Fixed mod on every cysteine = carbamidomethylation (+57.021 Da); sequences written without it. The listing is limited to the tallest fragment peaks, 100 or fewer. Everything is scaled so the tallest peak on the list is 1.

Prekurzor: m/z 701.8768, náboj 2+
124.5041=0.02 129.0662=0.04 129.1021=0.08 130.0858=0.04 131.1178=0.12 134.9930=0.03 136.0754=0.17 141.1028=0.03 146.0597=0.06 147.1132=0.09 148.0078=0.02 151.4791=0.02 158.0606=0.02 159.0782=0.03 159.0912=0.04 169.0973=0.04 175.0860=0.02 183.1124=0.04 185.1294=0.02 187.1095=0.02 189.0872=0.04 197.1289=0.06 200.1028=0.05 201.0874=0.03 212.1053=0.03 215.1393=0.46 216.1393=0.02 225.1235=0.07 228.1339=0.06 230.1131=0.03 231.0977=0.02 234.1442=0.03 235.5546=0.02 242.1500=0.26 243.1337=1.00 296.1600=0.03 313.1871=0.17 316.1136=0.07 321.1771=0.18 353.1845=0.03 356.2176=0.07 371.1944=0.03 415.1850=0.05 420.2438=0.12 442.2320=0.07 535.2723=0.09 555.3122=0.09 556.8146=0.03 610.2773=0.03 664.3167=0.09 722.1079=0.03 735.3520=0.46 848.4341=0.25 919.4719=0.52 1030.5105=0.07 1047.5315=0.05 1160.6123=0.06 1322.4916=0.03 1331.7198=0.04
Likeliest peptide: LEIQAIAEDVSSK
Assignment confidence: 99%
Modified residues: none | Molecular formula: C60H103N15O23 | Theoretical neutral mass: 1401.7351 Da | Explained intensity: 81% | Bonds covered: 11 of 12 | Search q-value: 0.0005 | Source protein: Cytochrome b6 (petB, Q54711) | Taxon: Synechococcus elongatus | Residues whose order the peaks leave open: L1-E2
Identified fragments: y1-H2O = 129.1021, y1-NH3 = 130.0858, y1 = 147.1132, int(VS-H2O) = 169.0973, int(AI) = 185.1294, int(VS) = 187.1095, int(QA) = 200.1028, int(AE) = 201.0874, a2 = 215.1393, b2-H2O = 225.1235, y2 = 234.1442, int(IQ) = 242.1500, b2 = 243.1337, int(IQA) = 313.1871, int(AED) = 316.1136, y3 = 321.1771, int(EIQ-H2O) = 353.1845, b3 = 356.2176, int(EIQ) = 371.1944, int(AEDV) = 415.1850, y4 = 420.2438, int(EIQA) = 442.2320, y5 = 535.2723, b5 = 555.3122, y6 = 664.3167, y7 = 735.3520, y8 = 848.4341, y9 = 919.4719, y10-NH3 = 1030.5105, y10 = 1047.5315, y11 = 1160.6123

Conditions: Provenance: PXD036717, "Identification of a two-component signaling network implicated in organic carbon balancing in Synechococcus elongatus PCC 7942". This sample is of Synechococcus elongatus PCC 7942 = FACHB-805 origin. Enzyme used for proteolysis: trypsin. MS/MS acquired on Q Exactive. Peaks come from MaxQuant's processed lists, in which most multiply charged fragments are given as 1+.